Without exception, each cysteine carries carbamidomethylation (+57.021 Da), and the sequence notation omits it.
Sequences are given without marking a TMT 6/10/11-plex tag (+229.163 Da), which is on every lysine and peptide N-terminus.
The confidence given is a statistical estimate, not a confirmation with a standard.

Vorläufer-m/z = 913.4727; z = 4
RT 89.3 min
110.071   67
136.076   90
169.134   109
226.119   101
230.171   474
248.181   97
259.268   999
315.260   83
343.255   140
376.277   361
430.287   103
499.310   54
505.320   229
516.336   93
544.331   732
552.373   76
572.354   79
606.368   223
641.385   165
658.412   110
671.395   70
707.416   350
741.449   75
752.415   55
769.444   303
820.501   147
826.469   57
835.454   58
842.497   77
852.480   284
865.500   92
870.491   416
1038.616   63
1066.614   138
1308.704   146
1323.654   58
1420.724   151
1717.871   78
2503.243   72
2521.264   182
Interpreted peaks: 376.277 y1, 505.320 y2, 606.368 y3, 707.416 y4, 820.501 y5, 343.255 b1, 430.287 b2, 544.331 b3, 641.385 b4, 769.444 b5, 870.491 b6, 1066.614 b8, 2521.264 y20-CH4SO, 752.415 b5-NH3, 852.480 b6-H2O, 315.260 a1, 516.336 a3, 741.449 a5, 842.497 a6, 1038.616 a8, 226.119 int. PQ, 230.171 tag ion
Assignment: ISNPQTPVPTTSEM[+15.9949]NDRDFVNELLTTEK
Certainty: 90%
Modifications: oxidation on M14
Formula: C151[13C]8H258N38[15N]2O55S
Theoretical neutral mass: 3649.8551 Da
Mass error: +1.8 ppm
Backbone bonds with an ion: 12 of 27
Protein: Uncharacterized protein YusN (yusN, O32180)

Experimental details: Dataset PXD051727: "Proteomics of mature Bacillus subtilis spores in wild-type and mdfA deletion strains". Source organism: Bacillus subtilis PY79. Spores lysed in 8 M urea, reduced with TCEP, alkylated with chloroacetamide, digested with LysC and trypsin, C18 desalted, TMT10plex labelled, high-pH reversed-phase fractionated into 8 fractions; nano-UPLC C18 with Orbitrap Fusion Lumos HCD data-dependent acquisition. Experimental condition: strain: PY79; material: mature spores; extract: high pH reversed-phase peptide fraction; fraction: 3. The peptides result from digestion with trypsin.